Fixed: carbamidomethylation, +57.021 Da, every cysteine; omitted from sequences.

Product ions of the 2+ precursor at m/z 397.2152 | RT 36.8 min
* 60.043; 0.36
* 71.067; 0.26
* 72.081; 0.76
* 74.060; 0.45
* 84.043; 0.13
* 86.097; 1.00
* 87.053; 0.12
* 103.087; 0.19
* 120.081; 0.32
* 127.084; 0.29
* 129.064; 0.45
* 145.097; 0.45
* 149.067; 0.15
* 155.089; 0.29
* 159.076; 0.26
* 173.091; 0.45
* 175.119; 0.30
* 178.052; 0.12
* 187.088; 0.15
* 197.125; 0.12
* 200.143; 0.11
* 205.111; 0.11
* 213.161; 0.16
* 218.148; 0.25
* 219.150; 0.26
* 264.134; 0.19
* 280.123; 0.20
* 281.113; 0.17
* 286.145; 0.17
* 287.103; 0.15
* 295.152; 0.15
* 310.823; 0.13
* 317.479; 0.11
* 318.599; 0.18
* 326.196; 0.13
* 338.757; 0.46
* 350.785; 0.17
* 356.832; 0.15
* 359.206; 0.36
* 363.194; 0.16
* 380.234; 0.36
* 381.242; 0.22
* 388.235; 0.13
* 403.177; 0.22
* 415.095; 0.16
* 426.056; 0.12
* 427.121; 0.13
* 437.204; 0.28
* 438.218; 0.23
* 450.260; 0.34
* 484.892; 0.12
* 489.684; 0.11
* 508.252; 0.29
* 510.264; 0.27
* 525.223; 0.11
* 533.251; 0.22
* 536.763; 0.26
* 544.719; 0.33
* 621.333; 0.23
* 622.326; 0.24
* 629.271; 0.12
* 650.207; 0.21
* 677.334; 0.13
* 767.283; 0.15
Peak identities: 86.097 -> imm L/I; 74.060 -> a1; 173.091 -> b2; 145.097 -> a2; 120.081 -> imm F; 175.119 -> y1; 508.252 -> y4; 621.333 -> y5
Leading candidate: TAIADFR [leaning, 80%]
Measured neutral mass: 792.416 Da

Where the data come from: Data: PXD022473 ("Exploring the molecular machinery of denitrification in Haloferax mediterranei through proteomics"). Source organism: Haloferax mediterranei ATCC 33500. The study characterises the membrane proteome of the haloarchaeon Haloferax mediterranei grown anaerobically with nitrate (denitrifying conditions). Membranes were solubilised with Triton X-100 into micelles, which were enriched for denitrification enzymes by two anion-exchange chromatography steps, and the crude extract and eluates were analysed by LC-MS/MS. Digestion of the proteins employed trypsin. How were the ions fragmented? By CID.